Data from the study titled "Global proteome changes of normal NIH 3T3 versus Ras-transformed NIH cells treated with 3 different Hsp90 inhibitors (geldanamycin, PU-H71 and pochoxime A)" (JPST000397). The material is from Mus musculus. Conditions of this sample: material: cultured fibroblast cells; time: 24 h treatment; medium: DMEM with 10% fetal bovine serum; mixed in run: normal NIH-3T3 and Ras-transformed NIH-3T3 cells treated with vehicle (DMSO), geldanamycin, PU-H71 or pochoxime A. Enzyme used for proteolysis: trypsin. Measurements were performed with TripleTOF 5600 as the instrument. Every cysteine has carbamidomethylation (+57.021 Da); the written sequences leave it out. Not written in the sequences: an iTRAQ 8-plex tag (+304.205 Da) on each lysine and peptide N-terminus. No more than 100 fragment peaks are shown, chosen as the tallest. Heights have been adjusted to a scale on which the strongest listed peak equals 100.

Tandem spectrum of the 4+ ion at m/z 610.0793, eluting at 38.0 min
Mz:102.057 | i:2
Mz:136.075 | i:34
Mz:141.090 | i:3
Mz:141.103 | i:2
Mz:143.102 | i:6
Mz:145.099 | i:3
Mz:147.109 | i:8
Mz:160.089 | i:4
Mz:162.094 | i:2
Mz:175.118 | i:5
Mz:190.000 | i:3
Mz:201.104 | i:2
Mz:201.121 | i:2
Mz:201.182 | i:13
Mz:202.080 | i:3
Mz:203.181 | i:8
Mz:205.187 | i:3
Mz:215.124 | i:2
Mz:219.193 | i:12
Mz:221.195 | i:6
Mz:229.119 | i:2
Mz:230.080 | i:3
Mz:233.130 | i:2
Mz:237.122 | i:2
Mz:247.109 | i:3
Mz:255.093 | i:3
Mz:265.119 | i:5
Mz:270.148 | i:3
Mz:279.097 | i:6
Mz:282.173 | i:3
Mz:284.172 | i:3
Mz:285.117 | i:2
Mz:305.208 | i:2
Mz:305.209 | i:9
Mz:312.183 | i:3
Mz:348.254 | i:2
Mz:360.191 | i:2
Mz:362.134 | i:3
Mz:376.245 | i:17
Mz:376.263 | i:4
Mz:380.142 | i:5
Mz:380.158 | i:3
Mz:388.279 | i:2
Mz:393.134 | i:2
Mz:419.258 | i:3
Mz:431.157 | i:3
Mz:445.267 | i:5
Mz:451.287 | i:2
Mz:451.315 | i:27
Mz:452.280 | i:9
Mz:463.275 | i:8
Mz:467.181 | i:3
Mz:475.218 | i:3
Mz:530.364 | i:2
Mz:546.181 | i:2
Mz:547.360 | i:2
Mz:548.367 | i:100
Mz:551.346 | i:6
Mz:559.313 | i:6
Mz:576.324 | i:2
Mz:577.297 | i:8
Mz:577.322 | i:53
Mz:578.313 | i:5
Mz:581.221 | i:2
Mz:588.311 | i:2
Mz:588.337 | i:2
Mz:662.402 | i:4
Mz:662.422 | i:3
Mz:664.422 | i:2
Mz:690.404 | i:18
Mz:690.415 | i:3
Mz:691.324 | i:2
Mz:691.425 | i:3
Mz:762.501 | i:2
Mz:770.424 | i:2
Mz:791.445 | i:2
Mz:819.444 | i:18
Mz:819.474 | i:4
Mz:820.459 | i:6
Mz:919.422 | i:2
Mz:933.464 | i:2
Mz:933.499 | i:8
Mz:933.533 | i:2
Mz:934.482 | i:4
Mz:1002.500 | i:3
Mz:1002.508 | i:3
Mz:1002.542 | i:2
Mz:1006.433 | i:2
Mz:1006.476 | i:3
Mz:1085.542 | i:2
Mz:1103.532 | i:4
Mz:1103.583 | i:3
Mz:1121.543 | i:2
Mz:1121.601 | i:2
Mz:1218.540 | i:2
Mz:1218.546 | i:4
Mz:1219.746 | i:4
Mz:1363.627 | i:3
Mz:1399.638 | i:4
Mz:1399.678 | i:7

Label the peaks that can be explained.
[(451.315, "y1"), (548.367, "y2"), (762.501, "y4"), (376.245, "b1"), (463.275, "b2"), (577.322, "b3"), (690.404, "b4"), (819.444, "b5"), (933.499, "b6"), (1399.678, "b10"), (445.267, "b2-H2O"), (559.313, "b3-H2O"), (1002.508, "b7-H2O"), (348.254, "a1"), (791.445, "a5"), (202.080, "int SN"), (237.122, "int TY-CO"), (265.119, "int TY"), (279.097, "int YD"), (362.134, "int TYD-H2O"), (380.142, "int TYD"), (136.075, "Imm-Y"), (305.209, "cleaved tag")]

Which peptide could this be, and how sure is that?
ASNLENSTYDLYTIPK
Estimated probability: 0.99
Alternatives: nothing close

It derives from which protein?
Coatomer subunit alpha (Copa, Q8CIE6), residues 383 to 398.

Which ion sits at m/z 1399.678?
What appears at m/z 1399.678 is b10, namely the first 10 residues (ASNLENSTYD), charge 1+.